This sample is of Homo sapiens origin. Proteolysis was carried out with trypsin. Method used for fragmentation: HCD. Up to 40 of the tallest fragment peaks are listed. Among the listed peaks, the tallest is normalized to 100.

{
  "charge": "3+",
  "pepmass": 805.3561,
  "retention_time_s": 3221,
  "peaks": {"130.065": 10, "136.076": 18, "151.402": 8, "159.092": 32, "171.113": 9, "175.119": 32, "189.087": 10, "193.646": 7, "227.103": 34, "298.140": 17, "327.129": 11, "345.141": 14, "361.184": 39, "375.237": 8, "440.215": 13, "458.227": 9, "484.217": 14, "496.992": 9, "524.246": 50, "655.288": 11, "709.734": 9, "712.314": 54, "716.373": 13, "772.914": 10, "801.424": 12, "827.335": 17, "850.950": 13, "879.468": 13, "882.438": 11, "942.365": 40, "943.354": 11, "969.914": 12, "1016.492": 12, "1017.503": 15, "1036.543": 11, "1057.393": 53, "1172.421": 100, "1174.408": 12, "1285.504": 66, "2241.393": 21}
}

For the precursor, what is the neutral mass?
A neutral mass of 2413.046 Da follows from (m/z − 1.00728) × 3.

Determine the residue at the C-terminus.
The residue is arginine (R).

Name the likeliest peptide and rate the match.
#1 TSSSLPEAWGLLDDDDGMYGER (confidence 99%)

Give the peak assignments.
m/z 1172.421: y10
m/z 1285.504: y11
m/z 712.314: y6
m/z 1057.393: y9
m/z 524.246: y4
m/z 942.365: y8
m/z 361.184: y3
m/z 227.103: int PE
m/z 159.092: imm. W
m/z 175.119: y1
m/z 136.076: imm. Y
m/z 298.140: int PEA
m/z 827.335: y7
m/z 345.141: b4-H2O
m/z 484.217: int PEAW
m/z 969.914: y17++
m/z 655.288: y5
m/z 189.087: b2
m/z 458.227: b5-H2O
m/z 171.113: int GL

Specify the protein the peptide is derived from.
Protein phosphatase 1 regulatory subunit 15A (PPP1R15A, O75807), residues 100 to 121.